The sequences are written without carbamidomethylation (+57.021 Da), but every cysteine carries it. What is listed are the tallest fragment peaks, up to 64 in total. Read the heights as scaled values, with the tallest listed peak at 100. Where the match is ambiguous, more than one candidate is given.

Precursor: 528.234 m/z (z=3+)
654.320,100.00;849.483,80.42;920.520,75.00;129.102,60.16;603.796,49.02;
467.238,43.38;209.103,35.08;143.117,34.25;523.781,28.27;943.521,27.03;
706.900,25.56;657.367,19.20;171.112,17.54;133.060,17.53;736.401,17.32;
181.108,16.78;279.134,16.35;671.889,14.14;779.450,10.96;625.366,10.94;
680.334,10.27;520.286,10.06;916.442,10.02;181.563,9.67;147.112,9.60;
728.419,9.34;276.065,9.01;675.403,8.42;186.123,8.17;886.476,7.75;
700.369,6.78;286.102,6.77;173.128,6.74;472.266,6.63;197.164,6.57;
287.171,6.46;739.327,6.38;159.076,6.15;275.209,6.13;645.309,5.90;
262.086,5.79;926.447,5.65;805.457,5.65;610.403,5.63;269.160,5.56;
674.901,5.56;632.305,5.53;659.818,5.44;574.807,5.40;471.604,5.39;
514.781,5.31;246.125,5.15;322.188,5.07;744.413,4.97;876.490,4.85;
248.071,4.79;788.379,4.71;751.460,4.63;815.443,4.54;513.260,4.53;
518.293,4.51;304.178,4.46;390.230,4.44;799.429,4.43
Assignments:
654.320: y12++
603.796: y11++
467.238: y9++
523.781: y10++
916.442: y9-NH3
276.065: b2
645.309: y12-H2O++
248.071: a2
788.379: y7-NH3
Leading candidate: DCTCIGAGRGRISC
How sure: strong
Mods: only the fixed ones | Elemental formula: C59H103N23O22S3 | Monoisotopic mass: 1581.6810 Da | Matched intensity: 26% | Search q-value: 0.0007 | Protein: Fibronectin (FN1, P02751) | Organism: Homo sapiens | Precursor neutral mass: 1581.680 Da | Residues whose order the peaks leave open: D1-C2, G6-C14

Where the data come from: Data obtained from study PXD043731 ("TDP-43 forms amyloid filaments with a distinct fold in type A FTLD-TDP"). Biological source: Homo sapiens. The proteins underwent chymotrypsin digestion. Instrument: Orbitrap Eclipse (fragmentation by HCD).